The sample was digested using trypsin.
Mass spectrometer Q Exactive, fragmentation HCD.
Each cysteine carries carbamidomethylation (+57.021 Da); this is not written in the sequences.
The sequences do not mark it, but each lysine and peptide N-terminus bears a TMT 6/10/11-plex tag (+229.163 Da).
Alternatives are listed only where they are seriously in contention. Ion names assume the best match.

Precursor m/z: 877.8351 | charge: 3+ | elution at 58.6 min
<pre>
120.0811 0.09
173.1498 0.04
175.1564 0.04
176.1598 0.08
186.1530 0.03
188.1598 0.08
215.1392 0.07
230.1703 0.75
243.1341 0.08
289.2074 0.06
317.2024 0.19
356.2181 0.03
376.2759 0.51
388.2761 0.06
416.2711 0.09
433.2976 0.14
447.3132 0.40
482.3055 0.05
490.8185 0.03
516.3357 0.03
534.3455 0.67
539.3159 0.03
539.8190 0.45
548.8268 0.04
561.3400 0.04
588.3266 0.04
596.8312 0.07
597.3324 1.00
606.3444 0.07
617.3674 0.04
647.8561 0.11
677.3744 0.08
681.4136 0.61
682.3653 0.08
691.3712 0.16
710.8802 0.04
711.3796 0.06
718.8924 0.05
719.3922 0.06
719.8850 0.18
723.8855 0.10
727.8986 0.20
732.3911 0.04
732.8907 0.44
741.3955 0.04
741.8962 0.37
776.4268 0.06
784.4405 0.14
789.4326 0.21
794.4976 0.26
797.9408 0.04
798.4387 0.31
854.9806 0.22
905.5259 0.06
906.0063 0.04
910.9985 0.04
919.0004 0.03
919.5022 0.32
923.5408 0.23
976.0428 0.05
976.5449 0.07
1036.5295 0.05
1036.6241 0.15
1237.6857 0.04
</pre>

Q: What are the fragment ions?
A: b6++ = 597.3324, tag ion = 230.1703, y3+ = 534.3455, y4+ = 681.4136, y1+ = 376.2759, b5++ = 539.8190, b9-H2O++ = 732.8907, y2+ = 447.3132, b9++ = 741.8962, b12++ = 919.5022, b10++ = 798.4387, y5+ = 794.4976, y6+ = 923.5408, b11++ = 854.9806, b10-H2O++ = 789.4326, b1+ = 317.2024, b8++ = 691.3712, y7+ = 1036.6241, b7++ = 647.8561, immonium F = 120.0811, b2+ = 416.2711, int. LE = 243.1341, b8-H2O++ = 682.3653, int. TI = 215.1392, b13++ iso1 = 976.5449, b3+ = 606.3444, a1+ = 289.2074, y6-H2O+ = 905.5259, a2+ = 388.2761, b4++ = 482.3055, b13++ = 976.0428, y9-NH3++ = 617.3674, int. ILE = 356.2181, y3-H2O+ = 516.3357

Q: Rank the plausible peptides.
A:
- SVW(+3.99)KDDTSTILELFSAK | 90%

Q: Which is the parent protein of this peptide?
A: Titin (Ttn, A2ASS6), residues 5703 to 5719.

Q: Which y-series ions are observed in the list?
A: y1, y2, y3, y4, y5, y6 and y7.

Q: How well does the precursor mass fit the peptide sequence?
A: Theoretical m/z = 877.8331, thus error = +2.2 ppm.

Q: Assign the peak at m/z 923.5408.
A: The peak at m/z 923.5408 comes from y6+, that is, the last 6 residues (ELFSAK), charge 1+.